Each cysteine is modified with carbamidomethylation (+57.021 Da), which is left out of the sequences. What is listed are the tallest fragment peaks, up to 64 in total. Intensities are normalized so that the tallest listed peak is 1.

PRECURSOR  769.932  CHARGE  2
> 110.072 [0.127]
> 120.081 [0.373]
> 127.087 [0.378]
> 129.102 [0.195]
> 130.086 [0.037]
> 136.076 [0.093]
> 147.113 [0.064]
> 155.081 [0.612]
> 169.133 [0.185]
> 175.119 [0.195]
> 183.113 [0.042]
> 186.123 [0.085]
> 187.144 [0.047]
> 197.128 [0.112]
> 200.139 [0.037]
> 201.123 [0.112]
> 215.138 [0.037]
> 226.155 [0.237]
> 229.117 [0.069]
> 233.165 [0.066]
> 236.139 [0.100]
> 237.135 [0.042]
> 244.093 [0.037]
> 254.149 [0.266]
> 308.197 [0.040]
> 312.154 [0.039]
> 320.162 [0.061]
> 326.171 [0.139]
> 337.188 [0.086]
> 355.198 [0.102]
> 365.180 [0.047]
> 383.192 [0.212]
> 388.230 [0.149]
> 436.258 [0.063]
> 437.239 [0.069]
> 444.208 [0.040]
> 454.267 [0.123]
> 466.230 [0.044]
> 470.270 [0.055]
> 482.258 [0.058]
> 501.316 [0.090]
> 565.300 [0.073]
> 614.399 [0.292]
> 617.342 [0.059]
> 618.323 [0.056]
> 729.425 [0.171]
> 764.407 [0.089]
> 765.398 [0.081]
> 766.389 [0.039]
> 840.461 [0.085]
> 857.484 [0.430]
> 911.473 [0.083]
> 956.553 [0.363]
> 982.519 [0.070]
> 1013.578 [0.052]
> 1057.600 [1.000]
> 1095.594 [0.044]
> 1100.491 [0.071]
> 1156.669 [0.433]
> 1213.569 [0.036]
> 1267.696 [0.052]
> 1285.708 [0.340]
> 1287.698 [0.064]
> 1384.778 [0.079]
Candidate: GPVEVTVQDILGGVR (99%)
Mods: none
Elemental formula: C67H115N19O22
Calculated monoisotopic mass: 1537.8464 Da
Explained intensity: 74%
Cleavages seen: 11 of 14
Protein match: GMP reductase (DPMN_171587, A0A9D4DZE6)
Residues: 299-313
Organism: Dreissena polymorpha
Observed mass: 1537.849 Da
Ion assignments:
> 110.072 [0.127] = n/a
> 120.081 [0.373] = n/a
> 127.087 [0.378] = a2
> 129.102 [0.195] = n/a
> 130.086 [0.037] = n/a
> 136.076 [0.093] = n/a
> 147.113 [0.064] = n/a
> 155.081 [0.612] = b2
> 169.133 [0.185] = internal PV-CO
> 175.119 [0.195] = y1
> 183.113 [0.042] = internal VT-H2O
> 186.123 [0.085] = n/a
> 187.144 [0.047] = n/a
> 197.128 [0.112] = internal PV
> 200.139 [0.037] = n/a
> 201.123 [0.112] = internal VT
> 215.138 [0.037] = n/a
> 226.155 [0.237] = a3
> 229.117 [0.069] = internal VE
> 233.165 [0.066] = n/a
> 236.139 [0.100] = b3-H2O
> 237.135 [0.042] = n/a
> 244.093 [0.037] = internal QD
> 254.149 [0.266] = b3
> 308.197 [0.040] = n/a
> 312.154 [0.039] = n/a
> 320.162 [0.061] = n/a
> 326.171 [0.139] = internal PVE
> 337.188 [0.086] = n/a
> 355.198 [0.102] = a4
> 365.180 [0.047] = b4-H2O
> 383.192 [0.212] = b4
> 388.230 [0.149] = y4
> 436.258 [0.063] = n/a
> 437.239 [0.069] = n/a
> 444.208 [0.040] = internal TVQD
> 454.267 [0.123] = a5
> 466.230 [0.044] = n/a
> 470.270 [0.055] = y9-NH3 2+
> 482.258 [0.058] = b5
> 501.316 [0.090] = y5
> 565.300 [0.073] = b6-H2O
> 614.399 [0.292] = y6
> 617.342 [0.059] = n/a
> 618.323 [0.056] = n/a
> 729.425 [0.171] = y7
> 764.407 [0.089] = n/a
> 765.398 [0.081] = n/a
> 766.389 [0.039] = n/a
> 840.461 [0.085] = y8-NH3
> 857.484 [0.430] = y8
> 911.473 [0.083] = n/a
> 956.553 [0.363] = y9
> 982.519 [0.070] = n/a
> 1013.578 [0.052] = n/a
> 1057.600 [1.000] = y10
> 1095.594 [0.044] = n/a
> 1100.491 [0.071] = n/a
> 1156.669 [0.433] = y11
> 1213.569 [0.036] = n/a
> 1267.696 [0.052] = y12-H2O
> 1285.708 [0.340] = y12
> 1287.698 [0.064] = n/a
> 1384.778 [0.079] = y13

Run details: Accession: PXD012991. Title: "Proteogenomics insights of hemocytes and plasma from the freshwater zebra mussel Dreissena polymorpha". Taxon: Dreissena polymorpha. The protease used was trypsin. The mass spectrometer used for acquisition was Q Exactive.